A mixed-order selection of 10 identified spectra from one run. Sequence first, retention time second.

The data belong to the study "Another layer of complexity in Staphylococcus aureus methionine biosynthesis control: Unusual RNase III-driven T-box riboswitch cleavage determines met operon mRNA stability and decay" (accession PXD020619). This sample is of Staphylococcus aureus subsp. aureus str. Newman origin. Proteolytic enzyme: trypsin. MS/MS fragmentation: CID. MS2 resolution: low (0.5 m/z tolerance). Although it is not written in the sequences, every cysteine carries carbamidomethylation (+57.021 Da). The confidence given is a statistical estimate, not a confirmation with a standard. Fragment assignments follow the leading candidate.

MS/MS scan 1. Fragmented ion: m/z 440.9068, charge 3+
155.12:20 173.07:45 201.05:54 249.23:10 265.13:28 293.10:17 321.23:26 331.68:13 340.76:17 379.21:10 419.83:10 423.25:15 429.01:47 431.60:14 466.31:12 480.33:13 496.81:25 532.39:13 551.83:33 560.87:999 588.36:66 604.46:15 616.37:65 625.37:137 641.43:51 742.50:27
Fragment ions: 641.43 y5+; 321.23 y5++; 742.50 y6+ +T; 496.81 y8++ +HI; 560.87 y10++ +GA; 625.37 y11++ +E; 201.05 b2+ +AE; 551.83 y10-H2O++; 616.37 y11-H2O++; 173.07 a2+
Likeliest peptide: AEGAHITPFIEK[Label:13C(6)15N(2)] (very strong, 99%)
Recorded at 59.0 min

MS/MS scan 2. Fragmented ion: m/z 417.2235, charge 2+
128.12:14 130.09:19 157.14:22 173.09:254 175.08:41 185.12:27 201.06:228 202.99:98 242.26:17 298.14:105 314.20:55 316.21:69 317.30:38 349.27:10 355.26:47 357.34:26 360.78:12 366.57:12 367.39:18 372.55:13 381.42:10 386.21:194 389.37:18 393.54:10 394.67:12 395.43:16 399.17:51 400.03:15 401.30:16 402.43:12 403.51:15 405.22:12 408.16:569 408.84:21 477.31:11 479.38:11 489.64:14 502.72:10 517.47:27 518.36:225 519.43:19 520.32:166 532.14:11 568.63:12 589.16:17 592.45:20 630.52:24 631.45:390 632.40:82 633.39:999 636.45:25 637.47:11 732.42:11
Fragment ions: 185.12 y1+ +R[Label:13C(6)15N(4)]; 357.34 y3+ +DG; 520.32 y4+ +Y; 633.39 y5+ +L; 201.06 b2+ +TV; 314.20 b3+ +L; 592.45 b5+ +YD; 631.45 b6-H2O+; 173.09 a2+; 408.16 p-H2O++; 632.40 b6-H2O+ M+1
Likeliest peptide: TVLYDGR[Label:13C(6)15N(4)] (very strong, 99%)
Recorded at 42.1 min

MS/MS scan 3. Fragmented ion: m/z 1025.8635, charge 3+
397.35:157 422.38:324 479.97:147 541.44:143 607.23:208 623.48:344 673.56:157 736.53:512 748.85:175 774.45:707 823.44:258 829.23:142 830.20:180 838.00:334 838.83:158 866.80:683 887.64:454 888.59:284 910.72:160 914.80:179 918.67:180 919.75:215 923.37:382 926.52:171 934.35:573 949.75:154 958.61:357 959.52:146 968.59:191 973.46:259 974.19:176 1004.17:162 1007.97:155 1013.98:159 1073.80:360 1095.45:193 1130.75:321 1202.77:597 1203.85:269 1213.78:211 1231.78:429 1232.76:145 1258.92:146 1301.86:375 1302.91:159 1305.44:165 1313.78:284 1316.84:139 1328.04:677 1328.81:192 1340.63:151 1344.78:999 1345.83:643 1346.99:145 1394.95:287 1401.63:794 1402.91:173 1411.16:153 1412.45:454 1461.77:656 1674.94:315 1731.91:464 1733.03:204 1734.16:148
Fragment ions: 422.38 y4+; 673.56 y6+ +NH; 774.45 y7+ +T; 887.64 y8+ +L; 958.61 y9+ +A; 479.97 y9++; 1073.80 y10+ +D; 1202.77 y11+ +E; 1301.86 y12+ +V; 1674.94 y15+ +PFE; 838.00 y15++; 1731.91 y16+ +G; 866.80 y16++; 923.37 y17++ +I; 973.46 y18++ +T; 1340.63 y25++; 397.35 b3+ +R[Label:13C(6)15N(4)]DD; 623.48 b5+ +II; 736.53 b6+ +I; 910.72 b8+ +SS; 1130.75 b10+ +GY; 1231.78 b11+ +T; 1344.78 b12+ +I; 1095.45 b20++; 1328.04 b24++; 541.44 y5-H2O+; 829.23 y15-H2O++; 1213.78 b11-H2O+; 1402.91 b26-H2O++; 1316.84 a12+; 823.44 b15++ or b7+; 888.59 y8+ M+1; 959.52 y9+ M+1; 1203.85 y11+ M+1; 1232.76 b11+ M+1; 1302.91 y12+ M+1; 1345.83 b12+ M+1; 1733.03 y16+ M+1
Likeliest peptide: R[Label:13C(6)15N(4)]DDIIISSGYTIGPFEVEDALTNHPAVK[Label:13C(6)15N(2)] (very strong, 99%)
Recorded at 127.1 min

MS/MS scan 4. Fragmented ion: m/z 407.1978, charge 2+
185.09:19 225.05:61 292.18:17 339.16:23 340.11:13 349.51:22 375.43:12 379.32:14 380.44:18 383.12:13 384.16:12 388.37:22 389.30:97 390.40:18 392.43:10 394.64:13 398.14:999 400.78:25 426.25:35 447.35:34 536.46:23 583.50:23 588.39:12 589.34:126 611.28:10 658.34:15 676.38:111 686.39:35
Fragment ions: 426.25 y4+; 589.34 y5+ +Y; 676.38 y6+ +S; 339.16 y6++; 225.05 b2+ +HS; 388.37 b3+ +Y; 398.14 p-H2O++
Likeliest peptide: HSYGPSR[Label:13C(6)15N(4)] (very strong, 98%)
Recorded at 16.1 min

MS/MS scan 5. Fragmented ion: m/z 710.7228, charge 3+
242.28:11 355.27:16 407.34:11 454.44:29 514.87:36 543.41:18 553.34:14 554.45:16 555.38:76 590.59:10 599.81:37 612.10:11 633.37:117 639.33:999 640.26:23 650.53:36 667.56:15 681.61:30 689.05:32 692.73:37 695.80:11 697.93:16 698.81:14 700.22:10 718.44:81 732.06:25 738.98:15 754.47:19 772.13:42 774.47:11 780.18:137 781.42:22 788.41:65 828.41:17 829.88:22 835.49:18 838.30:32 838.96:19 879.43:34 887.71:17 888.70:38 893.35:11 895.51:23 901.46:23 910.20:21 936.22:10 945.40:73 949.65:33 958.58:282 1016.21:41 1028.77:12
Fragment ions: 454.44 y4+; 555.38 y5+ +T; 718.44 y6+ +Y; 689.05 y12++; 772.13 y13++ +R[Label:13C(6)15N(4)]; 910.20 y15++ +YL; 958.58 y16++ +P; 639.33 y16+++; 1016.21 y17++ +D; 650.53 b11++; 788.41 b13++ +LY; 945.40 b16++ +TVL; 949.65 y16-H2O++
Likeliest peptide: VDPYLR[Label:13C(6)15N(4)]PLYDGLYTVLGR[Label:13C(6)15N(4)] (very strong, 99%)
Recorded at 139.7 min

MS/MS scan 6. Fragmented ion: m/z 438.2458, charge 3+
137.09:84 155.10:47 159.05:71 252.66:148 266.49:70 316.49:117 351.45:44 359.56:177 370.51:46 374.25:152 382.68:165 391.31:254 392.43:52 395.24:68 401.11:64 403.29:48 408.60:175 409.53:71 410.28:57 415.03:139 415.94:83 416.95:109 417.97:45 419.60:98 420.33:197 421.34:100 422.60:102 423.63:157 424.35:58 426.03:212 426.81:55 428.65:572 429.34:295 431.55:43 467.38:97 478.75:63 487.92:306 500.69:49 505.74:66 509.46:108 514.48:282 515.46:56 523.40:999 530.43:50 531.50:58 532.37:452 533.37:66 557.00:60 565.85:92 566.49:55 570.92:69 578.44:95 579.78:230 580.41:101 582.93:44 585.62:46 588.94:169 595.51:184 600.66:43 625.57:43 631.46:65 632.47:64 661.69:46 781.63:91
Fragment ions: 155.10 y1+ +K[Label:13C(6)15N(2)]; 467.38 y4+ +QAL; 595.51 y5+ +Q; 781.63 y6+ +W; 391.31 y6++; 395.24 b3+ +IR[Label:13C(6)15N(4)]D; 532.37 b4+ +H; 359.56 b5++ +W; 423.63 b6++ +Q; 487.92 b7++ +Q; 523.40 b8++ +A; 579.78 b9++ +L; 137.09 y1-H2O+; 159.05 imm(W); 533.37 b4+ M+1
Likeliest peptide: IR[Label:13C(6)15N(4)]DHWQQALK[Label:13C(6)15N(2)] (very strong, 99%)
Recorded at 36.1 min

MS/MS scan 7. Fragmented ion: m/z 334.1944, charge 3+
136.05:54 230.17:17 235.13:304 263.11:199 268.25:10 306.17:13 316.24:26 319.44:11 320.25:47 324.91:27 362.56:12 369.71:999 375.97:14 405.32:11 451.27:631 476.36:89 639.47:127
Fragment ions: 268.25 y2+ +LK[Label:13C(6)15N(2)]; 405.32 y3+ +H; 476.36 y4+ +A; 639.47 y5+ +Y; 320.25 y5++; 369.71 y6++ +V; 451.27 y7++ +Y; 235.13 a2+; 263.11 b2+ or b4++; 136.05 imm(Y)
Likeliest peptide: VYVYAHLK[Label:13C(6)15N(2)] (very strong, 99%)
Recorded at 43.3 min

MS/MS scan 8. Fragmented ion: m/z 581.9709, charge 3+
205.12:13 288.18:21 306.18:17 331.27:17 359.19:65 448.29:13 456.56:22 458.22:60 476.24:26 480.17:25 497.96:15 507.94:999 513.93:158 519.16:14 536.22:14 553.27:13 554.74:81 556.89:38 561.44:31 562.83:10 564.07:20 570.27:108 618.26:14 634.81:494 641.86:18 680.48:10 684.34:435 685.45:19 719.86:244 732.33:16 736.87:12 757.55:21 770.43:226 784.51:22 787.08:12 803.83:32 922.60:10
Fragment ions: 784.51 y6+; 554.74 y9++ +NPL; 634.81 y10++ +C; 684.34 y11++ +V; 719.86 y12++ +A; 770.43 y13++ +T; 513.93 y13+++; 476.24 b5+; 288.18 b3-H2O+; 359.19 b4-H2O+; 458.22 b5-H2O+
Likeliest peptide: GFTAVCNPLVNSYK[Label:13C(6)15N(2)]R[Label:13C(6)15N(4)] (very strong, 99%)
Recorded at 77.0 min

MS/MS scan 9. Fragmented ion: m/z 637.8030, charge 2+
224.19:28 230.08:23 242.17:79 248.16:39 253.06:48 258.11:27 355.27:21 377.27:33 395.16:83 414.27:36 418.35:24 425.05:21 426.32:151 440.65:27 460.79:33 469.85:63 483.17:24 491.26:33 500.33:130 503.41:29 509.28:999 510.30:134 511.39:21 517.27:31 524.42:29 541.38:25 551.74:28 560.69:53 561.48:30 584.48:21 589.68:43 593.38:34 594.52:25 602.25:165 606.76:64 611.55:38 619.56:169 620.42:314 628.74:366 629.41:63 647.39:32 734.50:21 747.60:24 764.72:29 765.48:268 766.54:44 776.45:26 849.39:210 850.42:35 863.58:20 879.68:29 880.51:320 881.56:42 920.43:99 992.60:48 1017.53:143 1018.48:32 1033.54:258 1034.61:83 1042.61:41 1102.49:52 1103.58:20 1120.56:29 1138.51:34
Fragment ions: 242.17 y2+ +SK[Label:13C(6)15N(2)]; 355.27 y3+ +I; 426.32 y4+ +A; 541.38 y5+ +D; 765.48 y7+ +HS; 880.51 y8+ +D; 1017.53 y9+ +H; 509.28 y9++; 602.25 y10++ +W; 258.11 b2+ +AW; 395.16 b3+ +H; 510.30 b4+ +D; 647.39 b5+ +H; 734.50 b6+ +S; 849.39 b7+ +D; 920.43 b8+ +A; 1033.54 b9+ +I; 1120.56 b10+ +S; 224.19 y2-H2O+; 524.42 y5-NH3+; 500.33 y9-H2O++; 377.27 b3-H2O+; 1102.49 b10-H2O+; 628.74 p-H2O++; 511.39 b4+ M+1; 766.54 y7+ M+1; 850.42 b7+ M+1; 881.56 y8+ M+1; 1018.48 y9+ M+1; 1034.61 b9+ M+1; 1103.58 b10-H2O+ M+1
Likeliest peptide: AWHDHSDAISK[Label:13C(6)15N(2)] (very strong, 99%)
Recorded at 25.7 min

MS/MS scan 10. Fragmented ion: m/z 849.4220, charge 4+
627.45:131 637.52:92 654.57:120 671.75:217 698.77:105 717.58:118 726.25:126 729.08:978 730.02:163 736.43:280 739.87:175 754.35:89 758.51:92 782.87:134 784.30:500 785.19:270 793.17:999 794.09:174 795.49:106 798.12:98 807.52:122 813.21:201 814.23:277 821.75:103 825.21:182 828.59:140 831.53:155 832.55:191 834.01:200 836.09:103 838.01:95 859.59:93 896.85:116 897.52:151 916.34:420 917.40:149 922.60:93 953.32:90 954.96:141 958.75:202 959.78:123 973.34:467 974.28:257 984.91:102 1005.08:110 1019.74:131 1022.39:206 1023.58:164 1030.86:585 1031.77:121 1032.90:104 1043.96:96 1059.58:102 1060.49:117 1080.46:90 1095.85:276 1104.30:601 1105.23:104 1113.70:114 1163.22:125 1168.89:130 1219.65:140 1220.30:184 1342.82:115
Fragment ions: 1342.82 y11+; 729.08 y12++ +N; 793.17 y13++ +Q; 973.34 y16++ +NFV; 1030.86 y17++ +D; 1104.30 y18++ +F; 1168.89 y19++ +E; 758.51 b6+; 859.59 b7+ +T; 1059.58 b9+ +VT; 782.87 b13++; 916.34 y7+ or y15++
Likeliest peptide: MK[Label:13C(6)15N(2)]FTELTVTEFDNFVQNPSLESHYFQVK[Label:13C(6)15N(2)] (very strong, 99%)
Recorded at 136.1 min